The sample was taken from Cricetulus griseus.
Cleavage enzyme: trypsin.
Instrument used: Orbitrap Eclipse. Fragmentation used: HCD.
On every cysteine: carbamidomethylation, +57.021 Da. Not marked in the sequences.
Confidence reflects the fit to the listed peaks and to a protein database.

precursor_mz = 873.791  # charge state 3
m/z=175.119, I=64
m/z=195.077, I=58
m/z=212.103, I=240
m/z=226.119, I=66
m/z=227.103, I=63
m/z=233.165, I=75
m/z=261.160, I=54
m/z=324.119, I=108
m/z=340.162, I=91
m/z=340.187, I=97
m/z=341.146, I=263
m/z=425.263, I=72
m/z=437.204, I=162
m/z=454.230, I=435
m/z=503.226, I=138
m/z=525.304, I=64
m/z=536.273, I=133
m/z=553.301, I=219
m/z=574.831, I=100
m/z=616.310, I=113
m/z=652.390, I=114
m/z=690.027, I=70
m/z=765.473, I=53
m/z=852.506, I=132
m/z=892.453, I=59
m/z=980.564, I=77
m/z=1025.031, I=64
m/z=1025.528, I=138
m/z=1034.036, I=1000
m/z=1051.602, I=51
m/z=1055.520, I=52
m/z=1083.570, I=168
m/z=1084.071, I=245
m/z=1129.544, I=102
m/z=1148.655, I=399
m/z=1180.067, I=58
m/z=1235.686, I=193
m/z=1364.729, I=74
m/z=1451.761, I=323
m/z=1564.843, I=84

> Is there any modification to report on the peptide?
No, there is none to report.

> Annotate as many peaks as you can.
* 1034.04 = y18++
* 454.23 = b4
* 1148.66 = y10
* 1451.76 = y13
* 341.15 = b3
* 1084.07 = y19++ iso1
* 212.10 = b2
* 553.30 = b5
* 1235.69 = y11
* 1083.57 = y19++
* 437.20 = b4-NH3
* 503.23 = internal-PQNY
* 1025.53 = y18-NH3++
* 536.27 = b5-NH3
* 852.51 = y7
* 652.39 = y5
* 616.31 = internal-PQNYI
* 324.12 = b3-NH3
* 574.83 = y10++
* 340.19 = internal-PEL
* 340.16 = internal-PQN
* 1564.84 = y14
* 980.56 = y8
* 1364.73 = y12
* 425.26 = y3
* 226.12 = internal-PQ
* 175.12 = y1
* 1025.03 = y18-H2O++
* 525.30 = a5
* 227.10 = internal-PE
* 892.45 = b8
* 195.08 = b2-NH3
* 765.47 = y6
* 1055.52 = b9
* 1051.60 = y9

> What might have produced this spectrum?
NPELVPQNYISESPAQSIVQHLR
Assignment confidence: 0.99